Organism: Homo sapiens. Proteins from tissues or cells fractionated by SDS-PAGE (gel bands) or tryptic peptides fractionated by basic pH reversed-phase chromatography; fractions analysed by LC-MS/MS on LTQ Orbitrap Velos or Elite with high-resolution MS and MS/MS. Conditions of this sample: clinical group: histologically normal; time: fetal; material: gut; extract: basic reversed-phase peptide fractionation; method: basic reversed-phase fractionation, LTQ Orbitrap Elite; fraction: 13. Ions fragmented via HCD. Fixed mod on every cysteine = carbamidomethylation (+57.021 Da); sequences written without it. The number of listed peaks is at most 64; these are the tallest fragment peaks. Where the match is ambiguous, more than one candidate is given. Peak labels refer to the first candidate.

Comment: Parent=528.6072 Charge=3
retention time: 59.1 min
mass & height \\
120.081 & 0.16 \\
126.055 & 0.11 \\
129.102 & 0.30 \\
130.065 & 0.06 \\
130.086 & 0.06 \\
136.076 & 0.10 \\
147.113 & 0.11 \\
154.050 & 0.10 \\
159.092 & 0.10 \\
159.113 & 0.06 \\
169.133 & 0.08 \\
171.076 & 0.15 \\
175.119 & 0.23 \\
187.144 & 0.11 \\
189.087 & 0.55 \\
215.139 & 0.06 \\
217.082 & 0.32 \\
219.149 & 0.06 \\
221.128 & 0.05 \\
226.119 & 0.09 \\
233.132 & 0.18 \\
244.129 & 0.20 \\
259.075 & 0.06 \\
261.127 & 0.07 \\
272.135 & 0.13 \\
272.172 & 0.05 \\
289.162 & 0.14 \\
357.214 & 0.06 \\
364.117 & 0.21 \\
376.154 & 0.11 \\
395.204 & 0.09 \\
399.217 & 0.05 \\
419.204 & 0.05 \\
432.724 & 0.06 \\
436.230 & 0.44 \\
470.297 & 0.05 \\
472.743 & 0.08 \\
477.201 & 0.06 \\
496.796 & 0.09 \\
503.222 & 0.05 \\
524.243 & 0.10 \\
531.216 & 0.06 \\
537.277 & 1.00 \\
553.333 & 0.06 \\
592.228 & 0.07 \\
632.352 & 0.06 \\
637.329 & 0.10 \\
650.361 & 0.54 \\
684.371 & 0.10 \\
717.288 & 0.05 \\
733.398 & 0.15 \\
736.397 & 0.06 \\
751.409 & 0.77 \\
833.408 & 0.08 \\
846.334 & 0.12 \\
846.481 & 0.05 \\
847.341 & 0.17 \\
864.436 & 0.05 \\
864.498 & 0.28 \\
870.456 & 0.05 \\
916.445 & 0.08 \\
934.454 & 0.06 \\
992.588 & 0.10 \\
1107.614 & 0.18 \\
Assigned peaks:
120.08,immonium F
175.12,y_1
187.14,int(LT-28)
189.09,a_2
215.14,int(LT)
217.08,b_2
233.13,int(M(ox)I-28)
244.13,int(DK)
261.13,int(M(ox)I)
272.14,y_2-17
289.16,y_2
357.21,int(IDK)
364.12,b_3
376.15,int(M(ox)ID)
419.20,y_3-17
436.23,y_3
470.30,int(IDKL)
477.20,b_4
496.80,y_8^2
537.28,y_4
592.23,b_5
632.35,y_5-18
650.36,y_5
684.37,y_11^2
733.40,y_6-18
751.41,y_6
833.41,b_7
846.48,y_7-18
864.50,y_7
870.46,b_8-64
916.45,b_8-18
934.45,b_8
992.59,y_8
1107.61,y_9
Best match: SEM(ox)IDKLTLTFNR
Est. probability: 0.99
Modifications: oxidation on M3; Formula: C68H114N18O23S; Calculated mass: 1582.8025 Da; Matched intensity: 72%; From protein: ATP synthase F(1) complex subunit gamma, mitochondrial (ATP5F1C, P36542); Taxon: Homo sapiens; Observed mass: 1582.800 Da